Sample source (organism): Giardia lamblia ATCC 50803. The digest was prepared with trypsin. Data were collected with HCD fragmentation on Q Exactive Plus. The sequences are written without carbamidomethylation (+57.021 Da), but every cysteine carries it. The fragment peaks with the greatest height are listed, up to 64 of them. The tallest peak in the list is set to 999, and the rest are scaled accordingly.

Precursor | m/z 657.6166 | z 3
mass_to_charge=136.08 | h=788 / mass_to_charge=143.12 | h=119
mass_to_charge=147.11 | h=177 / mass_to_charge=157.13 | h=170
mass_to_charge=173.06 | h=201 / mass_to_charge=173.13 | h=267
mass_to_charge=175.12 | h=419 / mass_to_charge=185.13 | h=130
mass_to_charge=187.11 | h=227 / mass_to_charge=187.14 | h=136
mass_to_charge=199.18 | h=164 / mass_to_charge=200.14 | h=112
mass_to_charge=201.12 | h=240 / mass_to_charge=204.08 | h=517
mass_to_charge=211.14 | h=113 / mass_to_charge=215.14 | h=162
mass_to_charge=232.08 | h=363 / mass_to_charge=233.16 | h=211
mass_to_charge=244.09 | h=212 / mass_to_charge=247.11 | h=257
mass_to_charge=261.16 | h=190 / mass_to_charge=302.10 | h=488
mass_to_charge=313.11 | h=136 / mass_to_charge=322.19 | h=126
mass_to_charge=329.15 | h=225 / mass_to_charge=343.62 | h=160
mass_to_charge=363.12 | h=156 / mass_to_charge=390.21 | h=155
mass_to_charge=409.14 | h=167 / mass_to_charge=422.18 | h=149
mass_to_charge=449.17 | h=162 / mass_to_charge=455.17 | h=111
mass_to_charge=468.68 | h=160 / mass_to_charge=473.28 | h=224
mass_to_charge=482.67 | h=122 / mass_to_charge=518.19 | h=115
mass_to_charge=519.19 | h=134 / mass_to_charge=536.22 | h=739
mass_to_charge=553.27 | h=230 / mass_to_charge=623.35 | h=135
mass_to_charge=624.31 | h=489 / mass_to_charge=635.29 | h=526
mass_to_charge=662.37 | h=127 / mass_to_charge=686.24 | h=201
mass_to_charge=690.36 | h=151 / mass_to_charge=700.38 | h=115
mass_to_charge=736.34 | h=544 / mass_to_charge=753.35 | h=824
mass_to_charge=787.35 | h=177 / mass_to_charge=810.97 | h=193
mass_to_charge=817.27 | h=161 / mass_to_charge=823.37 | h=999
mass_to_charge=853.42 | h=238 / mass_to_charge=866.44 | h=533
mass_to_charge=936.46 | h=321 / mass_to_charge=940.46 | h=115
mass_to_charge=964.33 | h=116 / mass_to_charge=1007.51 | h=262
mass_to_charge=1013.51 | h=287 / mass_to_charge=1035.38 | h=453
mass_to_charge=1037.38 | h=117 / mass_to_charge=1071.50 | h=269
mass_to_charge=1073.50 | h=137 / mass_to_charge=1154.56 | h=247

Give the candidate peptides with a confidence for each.
CAMADHMFALSTVNCSR (99%)

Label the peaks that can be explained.
internal AL-CO = 157.13; internal LS-CO = 173.13; y1 = 175.12; internal AL = 185.13; internal LS = 201.12; a2 = 204.08; b2 = 232.08; b6++ = 343.62; b3 = 363.12; b7++ = 409.14; y3 = 422.18; internal MADH = 455.17; b8++ = 482.67; b9++ = 518.19; y4-NH3 = 519.19; y4 = 536.22; y5 = 635.29; b6 = 686.24; y6 = 736.34; b7 = 817.27; y7 = 823.37; y8 = 936.46; y9 = 1007.51; b9 = 1035.38; y10 = 1154.56

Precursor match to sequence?
Theoretical m/z 657.6162; mass error +0.6 ppm.

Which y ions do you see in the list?
y1, y3, y4, y5, y6, y7, y8, y9 and y10.

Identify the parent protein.
Acyl-CoA synthetase (GL50803_0086511, A0A644F3M5, Giardia intestinalis), residues 722 to 738.

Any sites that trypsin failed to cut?
Zero missed sites.